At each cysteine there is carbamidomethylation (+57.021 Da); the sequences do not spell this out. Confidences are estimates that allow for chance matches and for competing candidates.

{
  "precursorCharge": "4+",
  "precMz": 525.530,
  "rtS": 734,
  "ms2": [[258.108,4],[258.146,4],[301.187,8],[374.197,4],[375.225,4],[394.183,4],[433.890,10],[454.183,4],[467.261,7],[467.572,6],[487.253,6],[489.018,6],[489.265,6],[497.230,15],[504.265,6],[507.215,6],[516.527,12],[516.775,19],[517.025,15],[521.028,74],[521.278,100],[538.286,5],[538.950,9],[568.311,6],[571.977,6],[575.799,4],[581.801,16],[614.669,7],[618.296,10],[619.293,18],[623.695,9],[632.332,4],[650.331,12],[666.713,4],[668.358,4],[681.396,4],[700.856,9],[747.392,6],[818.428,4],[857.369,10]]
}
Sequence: EQKVTITHSSGLAKDEVEK [confident, 99%]
Molecular formula: C89H151N25O33
Calculated monoisotopic mass: 2098.0906 Da
Intensity explained: 71%
Bond coverage: 12 of 18
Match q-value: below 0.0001
Protein: Chaperone protein DnaK (dnaK, A0AAE6KSK2)
Taxon: Myxococcus xanthus
Neutral mass: 2098.091 Da
Marked peaks: 375.225 -> y3+ +VEK; 504.265 -> y4+ +E; 619.293 -> y5+ +D; 747.392 -> y6+ +K; 374.197 -> y6++; 818.428 -> y7+ +A; 538.286 -> y10++ +SGL; 581.801 -> y11++ +S; 650.331 -> y12++ +H; 433.890 -> y12+++; 700.856 -> y13++ +T; 467.572 -> y13+++; 538.950 -> y15+++ +TI; 571.977 -> y16+++ +V; 614.669 -> y17+++ +K; 258.108 -> b2+ +EQ; 258.146 -> y2-H2O+; 467.261 -> b4-H2O+; 568.311 -> b5-H2O+; 681.396 -> b6-H2O+; 575.799 -> b11-H2O++; 632.332 -> b12-H2O++; 521.028 -> parent-H2O++++; 521.278 -> parent-NH3++++

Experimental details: The sample analysed here came from Myxococcus xanthus DK 1622. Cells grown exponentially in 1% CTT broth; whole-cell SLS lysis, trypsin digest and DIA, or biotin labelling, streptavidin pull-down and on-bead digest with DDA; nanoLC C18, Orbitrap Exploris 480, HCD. Experimental condition: strain: DK1622 background; material: cells. Peptides were produced with trypsin as the protease. How were the spectra acquired? On Orbitrap Exploris 480, using HCD.